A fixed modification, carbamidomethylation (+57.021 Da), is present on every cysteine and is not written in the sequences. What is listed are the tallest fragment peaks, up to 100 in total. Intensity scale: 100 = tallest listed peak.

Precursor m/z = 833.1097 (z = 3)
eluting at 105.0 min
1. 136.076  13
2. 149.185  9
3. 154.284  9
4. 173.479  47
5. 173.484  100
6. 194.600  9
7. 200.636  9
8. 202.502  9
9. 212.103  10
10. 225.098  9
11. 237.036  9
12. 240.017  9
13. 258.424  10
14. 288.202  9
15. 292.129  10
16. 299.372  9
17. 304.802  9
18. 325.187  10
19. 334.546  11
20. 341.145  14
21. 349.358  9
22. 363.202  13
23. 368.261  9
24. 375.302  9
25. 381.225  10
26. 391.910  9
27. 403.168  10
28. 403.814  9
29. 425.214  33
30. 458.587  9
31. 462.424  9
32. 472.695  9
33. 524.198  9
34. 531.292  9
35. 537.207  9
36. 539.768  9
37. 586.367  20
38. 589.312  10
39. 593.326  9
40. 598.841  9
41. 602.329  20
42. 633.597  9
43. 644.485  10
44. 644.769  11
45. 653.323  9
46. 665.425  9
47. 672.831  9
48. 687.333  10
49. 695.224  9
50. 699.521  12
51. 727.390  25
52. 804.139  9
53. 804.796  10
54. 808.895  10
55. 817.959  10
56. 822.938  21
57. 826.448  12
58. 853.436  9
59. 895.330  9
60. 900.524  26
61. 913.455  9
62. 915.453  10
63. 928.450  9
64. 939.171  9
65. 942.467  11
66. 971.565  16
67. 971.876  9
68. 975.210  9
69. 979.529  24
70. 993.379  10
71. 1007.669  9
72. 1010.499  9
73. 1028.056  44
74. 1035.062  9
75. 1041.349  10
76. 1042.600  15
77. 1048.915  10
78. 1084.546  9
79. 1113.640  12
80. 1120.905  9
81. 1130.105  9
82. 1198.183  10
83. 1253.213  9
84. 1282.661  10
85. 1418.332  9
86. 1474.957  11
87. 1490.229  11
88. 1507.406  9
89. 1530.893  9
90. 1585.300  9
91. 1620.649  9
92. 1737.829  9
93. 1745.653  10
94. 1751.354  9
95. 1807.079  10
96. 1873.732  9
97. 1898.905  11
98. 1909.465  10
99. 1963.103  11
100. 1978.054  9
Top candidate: AAATGAPPPAPAAPAGDAAASNLANLLR [0.90]
Modified residues: none
Molecular formula: C108H177N33O35
Cleavages seen: 9 of 27
Species: Chlamydomonas reinhardtii
Observed mass: 2496.307 Da
Fragment assignments:
m/z 1028.056: y22^2
m/z 425.214: b6-H2O
m/z 900.524: y8
m/z 727.390: y15^2
m/z 979.529: y21^2
m/z 586.367: y5
m/z 971.565: y9
m/z 1042.600: y10
m/z 1113.640: y11
m/z 288.202: y2

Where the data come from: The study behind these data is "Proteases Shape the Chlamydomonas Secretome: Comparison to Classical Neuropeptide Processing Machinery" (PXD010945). Sample from Chlamydomonas reinhardtii. Protein digestion was performed with trypsin. Mass spectrometer: Orbitrap Fusion. Fragmentation method: HCD.